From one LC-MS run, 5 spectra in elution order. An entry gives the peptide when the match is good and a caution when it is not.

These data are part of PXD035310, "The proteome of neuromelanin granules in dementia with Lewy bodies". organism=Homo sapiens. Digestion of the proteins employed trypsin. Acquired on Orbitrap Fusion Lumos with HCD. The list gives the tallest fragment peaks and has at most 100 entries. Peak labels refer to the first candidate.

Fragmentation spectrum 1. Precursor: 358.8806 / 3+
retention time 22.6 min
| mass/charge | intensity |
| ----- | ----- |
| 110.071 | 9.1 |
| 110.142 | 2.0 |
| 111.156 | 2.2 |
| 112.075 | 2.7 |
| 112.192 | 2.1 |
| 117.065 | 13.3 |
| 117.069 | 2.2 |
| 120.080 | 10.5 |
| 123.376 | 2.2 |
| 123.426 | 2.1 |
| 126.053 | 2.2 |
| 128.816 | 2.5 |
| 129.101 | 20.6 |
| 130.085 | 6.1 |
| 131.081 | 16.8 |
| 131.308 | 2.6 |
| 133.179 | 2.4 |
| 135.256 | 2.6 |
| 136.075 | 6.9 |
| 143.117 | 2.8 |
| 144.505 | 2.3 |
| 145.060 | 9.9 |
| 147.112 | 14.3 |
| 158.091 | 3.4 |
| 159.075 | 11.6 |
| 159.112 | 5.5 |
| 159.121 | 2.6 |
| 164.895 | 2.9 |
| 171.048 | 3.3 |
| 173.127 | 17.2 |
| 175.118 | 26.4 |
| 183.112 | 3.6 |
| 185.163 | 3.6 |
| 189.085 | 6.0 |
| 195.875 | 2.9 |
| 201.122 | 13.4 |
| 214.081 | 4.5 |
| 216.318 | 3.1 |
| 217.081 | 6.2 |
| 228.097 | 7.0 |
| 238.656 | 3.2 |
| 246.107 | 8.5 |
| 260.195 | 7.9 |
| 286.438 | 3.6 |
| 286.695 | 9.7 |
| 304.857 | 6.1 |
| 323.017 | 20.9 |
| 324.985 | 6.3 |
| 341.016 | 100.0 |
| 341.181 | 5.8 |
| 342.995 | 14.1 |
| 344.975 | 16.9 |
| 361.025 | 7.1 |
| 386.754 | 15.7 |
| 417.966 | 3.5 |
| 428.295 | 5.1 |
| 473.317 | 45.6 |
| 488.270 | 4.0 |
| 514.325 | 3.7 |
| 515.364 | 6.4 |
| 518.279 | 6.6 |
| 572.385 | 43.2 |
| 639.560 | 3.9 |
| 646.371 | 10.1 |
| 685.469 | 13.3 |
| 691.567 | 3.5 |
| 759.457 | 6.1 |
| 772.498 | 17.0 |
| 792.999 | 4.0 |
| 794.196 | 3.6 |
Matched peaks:
- 175.118: y1 +R
- 473.317: y3 +LK(cam)
- 572.385: y4 +V
- 286.695: y4++
- 685.469: y5 +L
- 772.498: y6 +S
- 386.754: y6++
- 145.060: b2 +GS
- 158.091: y1-NH3
- 214.081: b3-H2O
- 117.065: a2
- 228.097: internal SSA-H2O
- 246.107: internal SSA
ID: GSSASLVLK(cam)R (prob. 75%); or anything else (prob. 25%)

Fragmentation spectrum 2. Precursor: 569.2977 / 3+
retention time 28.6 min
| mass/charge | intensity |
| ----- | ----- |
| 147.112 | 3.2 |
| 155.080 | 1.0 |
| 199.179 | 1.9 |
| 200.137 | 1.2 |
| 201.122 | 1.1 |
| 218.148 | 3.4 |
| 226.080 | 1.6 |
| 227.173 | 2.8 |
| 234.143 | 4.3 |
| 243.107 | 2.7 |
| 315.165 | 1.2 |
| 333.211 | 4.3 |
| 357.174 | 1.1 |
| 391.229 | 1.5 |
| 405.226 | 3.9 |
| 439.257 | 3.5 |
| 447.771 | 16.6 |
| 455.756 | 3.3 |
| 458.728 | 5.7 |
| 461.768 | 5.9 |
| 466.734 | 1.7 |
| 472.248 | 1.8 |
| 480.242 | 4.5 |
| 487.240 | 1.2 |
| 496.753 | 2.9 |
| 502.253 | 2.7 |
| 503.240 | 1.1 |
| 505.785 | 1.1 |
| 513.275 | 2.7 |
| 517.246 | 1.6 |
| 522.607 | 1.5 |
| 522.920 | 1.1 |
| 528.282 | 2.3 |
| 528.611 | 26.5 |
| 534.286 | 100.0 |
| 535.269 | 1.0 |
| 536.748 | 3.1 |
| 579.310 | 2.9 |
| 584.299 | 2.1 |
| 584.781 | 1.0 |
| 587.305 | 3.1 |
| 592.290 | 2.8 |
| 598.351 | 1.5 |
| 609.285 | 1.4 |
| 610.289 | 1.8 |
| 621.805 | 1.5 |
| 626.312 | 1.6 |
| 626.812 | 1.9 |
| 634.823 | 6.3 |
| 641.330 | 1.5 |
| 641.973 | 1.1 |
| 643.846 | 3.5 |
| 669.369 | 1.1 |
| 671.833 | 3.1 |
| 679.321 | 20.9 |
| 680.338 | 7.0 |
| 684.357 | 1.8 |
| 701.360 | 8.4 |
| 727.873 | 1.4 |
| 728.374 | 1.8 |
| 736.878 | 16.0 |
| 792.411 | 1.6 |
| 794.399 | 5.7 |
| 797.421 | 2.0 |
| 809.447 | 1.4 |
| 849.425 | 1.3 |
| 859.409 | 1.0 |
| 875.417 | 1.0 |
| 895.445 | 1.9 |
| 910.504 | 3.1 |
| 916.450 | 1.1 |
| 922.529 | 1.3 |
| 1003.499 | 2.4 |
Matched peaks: none made
ID: none found

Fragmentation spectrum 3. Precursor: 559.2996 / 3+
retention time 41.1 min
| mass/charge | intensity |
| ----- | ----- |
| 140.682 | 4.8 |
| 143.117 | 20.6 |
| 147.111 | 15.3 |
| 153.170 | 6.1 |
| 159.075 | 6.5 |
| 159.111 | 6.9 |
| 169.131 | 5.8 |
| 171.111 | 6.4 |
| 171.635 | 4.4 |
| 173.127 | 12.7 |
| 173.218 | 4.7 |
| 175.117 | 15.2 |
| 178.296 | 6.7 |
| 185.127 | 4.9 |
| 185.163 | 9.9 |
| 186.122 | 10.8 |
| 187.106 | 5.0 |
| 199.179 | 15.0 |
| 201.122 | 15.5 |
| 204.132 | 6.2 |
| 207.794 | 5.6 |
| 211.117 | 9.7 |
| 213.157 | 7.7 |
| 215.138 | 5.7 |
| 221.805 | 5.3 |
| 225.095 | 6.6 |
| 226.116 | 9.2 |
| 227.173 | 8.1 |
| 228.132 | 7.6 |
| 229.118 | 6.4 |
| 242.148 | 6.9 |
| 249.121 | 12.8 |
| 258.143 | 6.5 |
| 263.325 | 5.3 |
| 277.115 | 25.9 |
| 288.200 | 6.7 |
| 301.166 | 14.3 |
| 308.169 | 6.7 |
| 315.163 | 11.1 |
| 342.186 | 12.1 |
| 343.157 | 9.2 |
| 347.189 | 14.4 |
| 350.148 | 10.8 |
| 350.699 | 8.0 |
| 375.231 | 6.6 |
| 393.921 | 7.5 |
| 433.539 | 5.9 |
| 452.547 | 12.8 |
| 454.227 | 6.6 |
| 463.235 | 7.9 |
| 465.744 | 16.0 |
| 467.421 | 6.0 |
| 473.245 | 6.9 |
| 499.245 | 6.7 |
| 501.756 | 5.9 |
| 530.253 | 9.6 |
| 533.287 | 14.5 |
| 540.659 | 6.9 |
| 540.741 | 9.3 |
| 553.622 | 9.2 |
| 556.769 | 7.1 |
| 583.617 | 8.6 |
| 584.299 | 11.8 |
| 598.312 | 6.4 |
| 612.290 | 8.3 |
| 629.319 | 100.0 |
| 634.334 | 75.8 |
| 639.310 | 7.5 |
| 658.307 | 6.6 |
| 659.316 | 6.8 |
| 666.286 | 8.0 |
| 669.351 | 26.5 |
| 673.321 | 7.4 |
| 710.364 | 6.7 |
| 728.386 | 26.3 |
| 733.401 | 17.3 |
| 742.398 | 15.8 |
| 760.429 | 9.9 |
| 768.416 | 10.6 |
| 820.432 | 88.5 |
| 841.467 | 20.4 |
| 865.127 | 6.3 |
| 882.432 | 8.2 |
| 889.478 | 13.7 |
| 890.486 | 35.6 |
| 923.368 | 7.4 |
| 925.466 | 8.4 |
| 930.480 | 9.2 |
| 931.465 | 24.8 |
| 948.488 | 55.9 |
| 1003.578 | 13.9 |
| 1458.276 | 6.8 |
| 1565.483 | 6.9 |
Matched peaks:
- 147.111: y1 +K
- 347.189: y3 +AE
- 533.287: y5 +SV
- 634.334: y6 +T
- 733.401: y7 +V
- 820.432: y8 +S
- 948.488: y9 +Q
- 159.075: b1 +(cam)-T
- 530.253: b4 +KEN
- 629.319: b5 +V
- 315.163: b5++
- 728.386: b6 +V
- 258.143: y2-H2O
- 930.480: y9-H2O
- 931.465: y9-NH3
- 465.744: y9-H2O++
- 612.290: b5-NH3
- 925.466: b8-H2O
- 463.235: b8-H2O++
- 553.622: parent-NH3+++
- 143.117: internal VA-CO
- 159.111: internal SV-CO
- 171.111: internal VA
- 173.127: internal VT-CO
- 187.106: internal SV
- 201.122: internal VT
- 228.132: internal VQ
- 343.157: internal ENV
ID: (cam)-TKENVVQSVTSVAEK (prob. 80%); or anything else (prob. 20%)

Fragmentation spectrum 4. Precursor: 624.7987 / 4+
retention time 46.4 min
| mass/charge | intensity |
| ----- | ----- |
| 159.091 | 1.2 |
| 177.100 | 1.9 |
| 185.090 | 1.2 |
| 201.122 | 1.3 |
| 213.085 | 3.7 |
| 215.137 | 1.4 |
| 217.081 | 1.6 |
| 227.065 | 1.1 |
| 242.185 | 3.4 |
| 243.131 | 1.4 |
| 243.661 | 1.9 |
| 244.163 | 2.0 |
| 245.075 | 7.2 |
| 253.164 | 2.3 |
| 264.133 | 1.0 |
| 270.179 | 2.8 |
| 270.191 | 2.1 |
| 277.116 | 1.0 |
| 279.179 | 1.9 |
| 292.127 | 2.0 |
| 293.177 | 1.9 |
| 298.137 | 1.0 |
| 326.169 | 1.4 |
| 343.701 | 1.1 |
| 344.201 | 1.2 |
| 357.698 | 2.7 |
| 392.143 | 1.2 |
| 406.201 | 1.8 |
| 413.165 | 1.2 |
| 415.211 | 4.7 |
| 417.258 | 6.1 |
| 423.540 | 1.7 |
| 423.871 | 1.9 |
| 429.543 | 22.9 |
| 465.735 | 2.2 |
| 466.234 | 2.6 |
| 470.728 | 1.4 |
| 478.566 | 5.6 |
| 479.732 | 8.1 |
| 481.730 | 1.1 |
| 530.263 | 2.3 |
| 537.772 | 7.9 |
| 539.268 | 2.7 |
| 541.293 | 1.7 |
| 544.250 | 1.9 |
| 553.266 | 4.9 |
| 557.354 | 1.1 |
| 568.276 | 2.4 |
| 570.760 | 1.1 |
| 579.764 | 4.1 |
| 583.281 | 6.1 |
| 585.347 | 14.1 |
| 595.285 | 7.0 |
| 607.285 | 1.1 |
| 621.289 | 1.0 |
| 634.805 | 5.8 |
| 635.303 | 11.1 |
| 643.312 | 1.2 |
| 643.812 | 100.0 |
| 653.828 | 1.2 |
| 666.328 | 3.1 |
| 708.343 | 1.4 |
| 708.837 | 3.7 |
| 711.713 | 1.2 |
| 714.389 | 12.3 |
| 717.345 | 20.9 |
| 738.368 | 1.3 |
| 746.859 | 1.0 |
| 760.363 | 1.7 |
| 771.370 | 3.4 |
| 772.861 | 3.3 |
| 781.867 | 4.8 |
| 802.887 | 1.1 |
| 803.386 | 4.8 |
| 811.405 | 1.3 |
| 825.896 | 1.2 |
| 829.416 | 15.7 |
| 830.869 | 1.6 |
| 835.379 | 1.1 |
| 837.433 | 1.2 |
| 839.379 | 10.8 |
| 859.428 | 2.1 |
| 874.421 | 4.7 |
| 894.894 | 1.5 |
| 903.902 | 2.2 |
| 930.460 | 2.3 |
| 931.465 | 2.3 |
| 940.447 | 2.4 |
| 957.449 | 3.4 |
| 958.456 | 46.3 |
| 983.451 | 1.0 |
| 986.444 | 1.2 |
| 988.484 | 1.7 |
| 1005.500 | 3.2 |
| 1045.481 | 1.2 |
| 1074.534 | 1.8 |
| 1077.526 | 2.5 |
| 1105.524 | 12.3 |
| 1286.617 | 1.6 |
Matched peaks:
- 270.191: b2 +LR
- 417.258: b3 +F
- 585.347: b5 +PA
- 293.177: b5++
- 714.389: b6 +E
- 357.698: b6++
- 829.416: b7 +D
- 415.211: b7++
- 958.456: b8 +E
- 479.732: b8++
- 1105.524: b9 +F
- 553.266: b9++
- 201.122: y2-NH3
- 253.164: b2-NH3
- 811.405: b7-H2O
- 940.447: b8-H2O
- 470.728: b8-H2O++
- 557.354: a5
- 930.460: a8
- 1077.526: a9
- 298.137: internal PAE
- 326.169: internal PDL
- 392.143: internal DEF
- 413.165: internal PAED
- 931.465: a8 13C
ID: LRFPAEDEFPDLSAHNNH(cam)MAK (prob. 15%); or LRFPAEDEFPDLSAH(cam)NNHMAK (prob. 15%); or LRFPAEDEFPDLSAHNNHM(cam)AK (prob. 5%); or anything else (prob. 65%)
Same sequence; the site is what is uncertain.

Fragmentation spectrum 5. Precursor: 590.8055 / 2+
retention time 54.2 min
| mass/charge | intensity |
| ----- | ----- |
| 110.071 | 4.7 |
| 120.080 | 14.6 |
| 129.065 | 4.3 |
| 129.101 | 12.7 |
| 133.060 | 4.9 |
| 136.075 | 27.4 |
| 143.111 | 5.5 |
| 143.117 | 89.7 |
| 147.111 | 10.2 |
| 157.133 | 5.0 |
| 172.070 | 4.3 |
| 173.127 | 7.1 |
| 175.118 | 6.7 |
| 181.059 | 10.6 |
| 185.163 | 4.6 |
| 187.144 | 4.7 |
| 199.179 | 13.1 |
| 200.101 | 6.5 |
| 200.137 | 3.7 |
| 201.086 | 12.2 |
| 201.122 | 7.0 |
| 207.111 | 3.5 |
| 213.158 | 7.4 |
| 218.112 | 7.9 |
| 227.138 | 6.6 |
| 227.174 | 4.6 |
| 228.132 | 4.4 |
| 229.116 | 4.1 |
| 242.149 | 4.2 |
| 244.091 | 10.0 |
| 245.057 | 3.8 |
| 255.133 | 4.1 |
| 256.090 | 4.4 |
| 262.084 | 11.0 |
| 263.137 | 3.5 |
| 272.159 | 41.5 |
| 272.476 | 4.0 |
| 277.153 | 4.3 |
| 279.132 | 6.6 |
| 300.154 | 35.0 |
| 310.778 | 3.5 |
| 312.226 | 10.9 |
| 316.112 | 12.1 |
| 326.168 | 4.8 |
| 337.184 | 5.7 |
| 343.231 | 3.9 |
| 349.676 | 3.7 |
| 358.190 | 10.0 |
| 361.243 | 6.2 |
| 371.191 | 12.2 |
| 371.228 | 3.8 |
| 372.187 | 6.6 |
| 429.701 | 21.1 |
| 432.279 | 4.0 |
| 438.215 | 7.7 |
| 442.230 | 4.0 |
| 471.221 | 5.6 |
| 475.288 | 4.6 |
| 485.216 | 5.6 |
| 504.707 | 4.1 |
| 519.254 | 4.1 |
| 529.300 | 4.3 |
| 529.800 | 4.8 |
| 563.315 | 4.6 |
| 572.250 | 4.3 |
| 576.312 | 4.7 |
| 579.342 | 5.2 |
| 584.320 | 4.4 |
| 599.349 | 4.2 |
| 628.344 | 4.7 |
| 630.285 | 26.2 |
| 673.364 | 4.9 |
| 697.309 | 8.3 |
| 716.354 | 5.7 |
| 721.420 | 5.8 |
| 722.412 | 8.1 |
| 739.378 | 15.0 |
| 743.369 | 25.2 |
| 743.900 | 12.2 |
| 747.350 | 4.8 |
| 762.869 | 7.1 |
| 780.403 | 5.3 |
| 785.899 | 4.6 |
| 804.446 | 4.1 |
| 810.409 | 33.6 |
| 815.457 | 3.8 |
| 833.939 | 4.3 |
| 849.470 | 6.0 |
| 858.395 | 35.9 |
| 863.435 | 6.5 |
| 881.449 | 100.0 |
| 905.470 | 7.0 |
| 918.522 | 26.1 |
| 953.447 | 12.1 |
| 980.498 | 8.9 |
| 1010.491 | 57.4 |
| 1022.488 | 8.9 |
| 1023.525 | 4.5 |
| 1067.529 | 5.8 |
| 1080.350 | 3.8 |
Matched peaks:
- 147.111: y1 +K
- 361.243: y3 +TI
- 432.279: y4 +A
- 579.342: y5 +F
- 739.378: y6 +C(cam)
- 810.409: y7 +A
- 881.449: y8 +A
- 1010.491: y9 +E
- 300.154: b2 +(cam)-IE
- 371.191: b3 +A
- 442.230: b4 +A
- 129.101: y1-H2O
- 343.231: y3-H2O
- 863.435: y8-H2O
- 143.117: a1
- 272.159: a2
- 201.086: internal EA
- 120.080: Imm-F
ID: (cam)-IEAAC(cam)FATIK (prob. 60%); or anything else (prob. 40%)